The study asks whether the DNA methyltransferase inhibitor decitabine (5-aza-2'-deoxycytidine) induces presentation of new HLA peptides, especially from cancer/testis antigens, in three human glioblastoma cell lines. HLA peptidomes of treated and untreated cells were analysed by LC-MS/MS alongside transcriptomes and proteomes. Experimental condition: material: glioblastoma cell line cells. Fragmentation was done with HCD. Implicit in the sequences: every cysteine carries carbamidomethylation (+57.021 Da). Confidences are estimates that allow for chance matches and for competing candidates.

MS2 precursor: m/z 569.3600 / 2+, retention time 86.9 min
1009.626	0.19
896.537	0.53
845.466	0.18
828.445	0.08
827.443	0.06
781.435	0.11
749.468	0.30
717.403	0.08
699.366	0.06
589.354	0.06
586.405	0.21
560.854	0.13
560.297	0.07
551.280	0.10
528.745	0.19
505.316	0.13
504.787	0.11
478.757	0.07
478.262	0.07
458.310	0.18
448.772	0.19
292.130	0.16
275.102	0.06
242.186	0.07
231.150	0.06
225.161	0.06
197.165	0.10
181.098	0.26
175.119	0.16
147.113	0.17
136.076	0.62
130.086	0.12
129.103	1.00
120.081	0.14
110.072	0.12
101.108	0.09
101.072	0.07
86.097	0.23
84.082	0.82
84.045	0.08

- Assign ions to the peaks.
  84.08,K-NH3 immonium
86.10,L/I immonium
101.11,a1
120.08,F immonium
136.08,Y immonium
175.12,y1
225.16,b2-NH3
242.19,b2
448.77,y7++
458.31,y4
505.32,y8++
560.85,precursor-NH3++
586.41,y5
749.47,y6
896.54,y7
1009.63,y8

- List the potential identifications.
  1. KLFYKAIVR: confident

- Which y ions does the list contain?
  y1, y4, y5, y6, y7 and y8.